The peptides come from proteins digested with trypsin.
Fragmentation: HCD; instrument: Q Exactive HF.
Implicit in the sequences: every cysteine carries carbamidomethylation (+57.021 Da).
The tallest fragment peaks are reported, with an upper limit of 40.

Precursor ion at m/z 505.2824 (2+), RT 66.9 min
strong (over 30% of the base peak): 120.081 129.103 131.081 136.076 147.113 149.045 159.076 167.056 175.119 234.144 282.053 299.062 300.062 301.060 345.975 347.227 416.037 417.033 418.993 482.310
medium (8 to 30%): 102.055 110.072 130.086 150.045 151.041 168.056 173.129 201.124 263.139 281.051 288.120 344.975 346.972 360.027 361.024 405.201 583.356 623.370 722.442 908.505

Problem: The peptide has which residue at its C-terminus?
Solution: Lysine (K).

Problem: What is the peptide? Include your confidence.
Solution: TGEVYILSK
Confidence: high, 99%

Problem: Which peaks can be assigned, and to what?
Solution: [(129.103, "y1-H2O"), (159.076, "b2"), (136.076, "Y immonium"), (147.113, "y1"), (234.144, "y2"), (131.081, "a2"), (347.227, "y3"), (288.120, "b3"), (623.370, "y5"), (102.055, "E immonium"), (722.442, "y6"), (908.505, "y8"), (130.086, "y1-NH3")]

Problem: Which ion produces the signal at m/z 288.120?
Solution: Peak m/z 288.120 -> b3: the first 3 residues (TGE), charge 1+.